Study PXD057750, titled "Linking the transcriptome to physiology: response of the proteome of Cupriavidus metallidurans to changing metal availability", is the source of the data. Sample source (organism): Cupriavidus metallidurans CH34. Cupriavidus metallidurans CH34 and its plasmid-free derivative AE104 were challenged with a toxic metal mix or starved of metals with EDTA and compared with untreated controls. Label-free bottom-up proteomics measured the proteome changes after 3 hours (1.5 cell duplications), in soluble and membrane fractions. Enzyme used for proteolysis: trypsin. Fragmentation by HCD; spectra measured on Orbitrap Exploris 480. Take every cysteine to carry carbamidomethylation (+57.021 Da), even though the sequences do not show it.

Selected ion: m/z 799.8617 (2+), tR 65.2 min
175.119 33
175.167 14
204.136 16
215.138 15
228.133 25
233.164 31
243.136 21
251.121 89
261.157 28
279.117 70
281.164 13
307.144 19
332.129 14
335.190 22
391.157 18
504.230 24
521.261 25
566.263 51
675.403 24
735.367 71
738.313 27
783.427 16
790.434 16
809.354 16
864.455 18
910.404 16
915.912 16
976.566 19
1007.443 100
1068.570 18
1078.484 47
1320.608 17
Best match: MFIEAPTAGN[Deamidated]SATCK, 98%
Mods: deamidation on N10
Molecular formula: C67H107N17O24S2
Precursor mass error: -1.7 ppm
Share of listed intensity explained: 56%
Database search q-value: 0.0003
Source protein: Quinolinate synthase (nadA, Q1LJC9)
Measured neutral mass: 1597.709 Da
Peak assignments:
175.119 33 ?
175.167 14 ?
204.136 16 ?
215.138 15 internal IE-CO
228.133 25 ?
233.164 31 ?
243.136 21 internal IE
251.121 89 a2
261.157 28 ?
279.117 70 b2
281.164 13 ?
307.144 19 y2
332.129 14 ?
335.190 22 ?
391.157 18 y3-NH3
504.230 24 y10²⁺
521.261 25 ?
566.263 51 y5
675.403 24 ?
735.367 71 ?
738.313 27 y7
783.427 16 ?
790.434 16 ?
809.354 16 y8
864.455 18 ?
910.404 16 y9
915.912 16 ?
976.566 19 ?
1007.443 100 y10
1068.570 18 ?
1078.484 47 y11
1320.608 17 y13